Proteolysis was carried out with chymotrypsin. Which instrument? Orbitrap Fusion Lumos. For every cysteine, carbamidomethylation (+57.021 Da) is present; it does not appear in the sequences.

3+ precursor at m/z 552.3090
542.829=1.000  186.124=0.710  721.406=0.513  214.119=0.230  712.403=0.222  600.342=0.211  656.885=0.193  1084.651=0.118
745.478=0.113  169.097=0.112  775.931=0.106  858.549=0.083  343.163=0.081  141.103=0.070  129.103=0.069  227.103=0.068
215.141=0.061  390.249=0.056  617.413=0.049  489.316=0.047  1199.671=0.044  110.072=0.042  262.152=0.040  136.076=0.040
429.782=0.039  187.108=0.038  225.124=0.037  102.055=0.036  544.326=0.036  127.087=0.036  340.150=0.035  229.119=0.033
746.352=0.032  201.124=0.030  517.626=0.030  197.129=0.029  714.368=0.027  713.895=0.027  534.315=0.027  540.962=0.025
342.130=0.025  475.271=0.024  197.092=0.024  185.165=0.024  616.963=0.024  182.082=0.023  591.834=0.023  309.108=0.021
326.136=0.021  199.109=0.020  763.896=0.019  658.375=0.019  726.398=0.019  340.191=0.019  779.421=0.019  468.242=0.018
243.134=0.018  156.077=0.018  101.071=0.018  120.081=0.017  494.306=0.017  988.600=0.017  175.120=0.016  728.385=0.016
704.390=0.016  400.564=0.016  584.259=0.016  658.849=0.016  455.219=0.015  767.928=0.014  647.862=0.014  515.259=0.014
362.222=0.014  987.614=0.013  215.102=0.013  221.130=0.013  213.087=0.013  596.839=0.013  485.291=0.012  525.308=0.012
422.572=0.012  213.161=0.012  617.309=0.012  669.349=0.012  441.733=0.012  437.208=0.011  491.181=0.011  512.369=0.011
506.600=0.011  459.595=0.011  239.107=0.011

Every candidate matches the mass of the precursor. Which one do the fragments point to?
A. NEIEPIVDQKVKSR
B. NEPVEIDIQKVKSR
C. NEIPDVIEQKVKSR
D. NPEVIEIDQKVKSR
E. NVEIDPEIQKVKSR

E
How many b and y ions match? 6 for A, 8 for B, 8 for C, 6 for D and 17 for E.

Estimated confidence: almost certain
Marked peaks: 101.071 is immonium Q | 102.055 is immonium E | 175.120 is y1 | 186.124 is a2 | 197.092 is b2-17 | 199.109 is int PE-28 | 201.124 is int VE-28 | 213.087 is int DP | 214.119 is b2 | 215.141 is int EI-28 | 225.124 is int EI-18 | 227.103 is int PE | 229.119 is int VE | 243.134 is int EI | 262.152 is y2 | 326.136 is b3-17 | 340.191 is int PEI | 342.130 is int DPE | 343.163 is b3 | 390.249 is y3 | 429.782 is y7(2+) | 455.219 is int EIDP | 489.316 is y4 | 494.306 is y8(2+) | 534.315 is y9-17(2+) | 542.829 is y9(2+) | 591.834 is y10-17(2+) | 600.342 is y10(2+) | 617.413 is y5 | 656.885 is y11(2+) | 712.403 is y12-18(2+) | 721.406 is y12(2+) | 745.478 is y6 | 858.549 is y7 | 1084.651 is y9 | 1199.671 is y10